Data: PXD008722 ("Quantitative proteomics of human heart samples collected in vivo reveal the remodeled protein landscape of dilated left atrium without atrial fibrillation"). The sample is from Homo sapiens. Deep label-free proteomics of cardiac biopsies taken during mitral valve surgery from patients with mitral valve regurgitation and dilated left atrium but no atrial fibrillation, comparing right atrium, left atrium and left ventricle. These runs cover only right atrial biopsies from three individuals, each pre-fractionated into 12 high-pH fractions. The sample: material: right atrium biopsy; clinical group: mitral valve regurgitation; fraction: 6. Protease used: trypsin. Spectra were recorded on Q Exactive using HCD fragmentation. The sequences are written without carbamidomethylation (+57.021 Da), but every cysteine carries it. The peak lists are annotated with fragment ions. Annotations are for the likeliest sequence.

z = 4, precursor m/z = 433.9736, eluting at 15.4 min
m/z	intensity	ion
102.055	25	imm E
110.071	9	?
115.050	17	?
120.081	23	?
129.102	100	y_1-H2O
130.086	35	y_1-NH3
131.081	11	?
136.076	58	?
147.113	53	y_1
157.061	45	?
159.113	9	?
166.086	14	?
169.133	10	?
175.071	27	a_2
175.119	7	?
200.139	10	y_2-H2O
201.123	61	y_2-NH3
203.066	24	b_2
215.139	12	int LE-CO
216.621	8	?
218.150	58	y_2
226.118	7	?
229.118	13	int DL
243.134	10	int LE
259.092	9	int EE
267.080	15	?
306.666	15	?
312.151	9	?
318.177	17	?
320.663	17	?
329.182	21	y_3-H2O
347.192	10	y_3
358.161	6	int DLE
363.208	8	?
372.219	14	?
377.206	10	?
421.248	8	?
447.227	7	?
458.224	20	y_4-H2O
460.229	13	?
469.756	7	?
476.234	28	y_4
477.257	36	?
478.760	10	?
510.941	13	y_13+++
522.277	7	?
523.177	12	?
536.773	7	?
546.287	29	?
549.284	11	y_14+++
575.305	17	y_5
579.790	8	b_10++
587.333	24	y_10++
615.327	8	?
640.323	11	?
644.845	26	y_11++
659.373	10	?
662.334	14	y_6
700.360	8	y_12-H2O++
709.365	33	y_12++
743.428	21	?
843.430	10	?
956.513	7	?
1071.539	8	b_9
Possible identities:
  SDLEDKRQVSVEEAK (firm)
Modified residues: none | Molecular formula: C71H121N21O29 | Monoisotopic mass: 1731.8639 Da | Share of listed intensity explained: 57% | Backbone bonds with an ion: 11 of 14 | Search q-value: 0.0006 | Residues whose order the peaks leave open: K6-V9